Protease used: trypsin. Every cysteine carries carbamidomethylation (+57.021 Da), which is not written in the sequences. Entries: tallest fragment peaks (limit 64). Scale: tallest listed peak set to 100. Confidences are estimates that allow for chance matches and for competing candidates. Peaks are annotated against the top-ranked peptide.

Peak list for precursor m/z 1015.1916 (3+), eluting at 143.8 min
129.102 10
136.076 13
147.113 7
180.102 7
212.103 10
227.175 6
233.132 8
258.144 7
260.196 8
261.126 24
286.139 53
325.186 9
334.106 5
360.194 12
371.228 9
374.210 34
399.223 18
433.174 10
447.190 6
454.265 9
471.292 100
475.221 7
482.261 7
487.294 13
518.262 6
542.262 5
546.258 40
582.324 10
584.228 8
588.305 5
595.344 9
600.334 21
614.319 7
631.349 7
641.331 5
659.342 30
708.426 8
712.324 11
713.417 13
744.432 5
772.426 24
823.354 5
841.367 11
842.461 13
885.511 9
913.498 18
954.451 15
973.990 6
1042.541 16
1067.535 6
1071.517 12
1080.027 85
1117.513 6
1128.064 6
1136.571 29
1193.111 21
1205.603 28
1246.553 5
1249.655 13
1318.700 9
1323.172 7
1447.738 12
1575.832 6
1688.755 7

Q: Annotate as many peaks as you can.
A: 147.113 [y1 +K] | 260.196 [y2 +L] | 471.292 [y4 +PN] | 600.334 [y5 +E] | 713.417 [y6 +I] | 842.461 [y7 +E] | 913.498 [y8 +A] | 1042.541 [y9 +E] | 1205.603 [y10 +Y] | 1447.738 [y12 +EI] | 1575.832 [y13 +K] | 973.990 [y16^2 +ENQ] | 1080.027 [y18^2 +PD] | 1136.571 [y19^2 +L] | 1193.111 [y20^2 +L] | 1249.655 [y21^2 +I] | 1323.172 [y22^2 +M[Oxidation]] | 286.139 [b3 +ADV] | 399.223 [b4 +I] | 546.258 [b5 +M[Oxidation]] | 659.342 [b6 +I] | 772.426 [b7 +L] | 885.511 [b8 +L] | 129.102 [y1-H2O] | 454.265 [y4-NH3] | 582.324 [y5-H2O] | 1071.517 [y18-NH3^2] | 1128.064 [y19-NH3^2] | 482.261 [b5-CH4SO] | 595.344 [b6-CH4SO] | 641.331 [b6-H2O] | 708.426 [b7-CH4SO] | 258.144 [a3] | 371.228 [a4] | 518.262 [a5] | 631.349 [a6] | 744.432 [a7] | 212.103 [PN internal] | 227.175 [IL internal] | 233.132 [IM[Oxidation]-CO internal] | 261.126 [IM[Oxidation] internal] | 325.186 [PNL internal] | 360.194 [VIM[Oxidation] internal] | 374.210 [IM[Oxidation]I internal] | 475.221 [DVIM[Oxidation] internal] | 487.294 [IM[Oxidation]IL internal] | 584.228 [PDENQ internal] | 712.324 [PDENQK internal] | 136.076 [immonium Y]

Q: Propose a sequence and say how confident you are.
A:
1) ADVIM[Oxidation]ILLPDENQKEIYEAEIEPNLK (confidence 99%)

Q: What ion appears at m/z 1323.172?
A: The ion y22^2 accounts for m/z 1323.172: the last 22 residues (MILLPDENQKEIYEAEIEPNLK), charge 2+.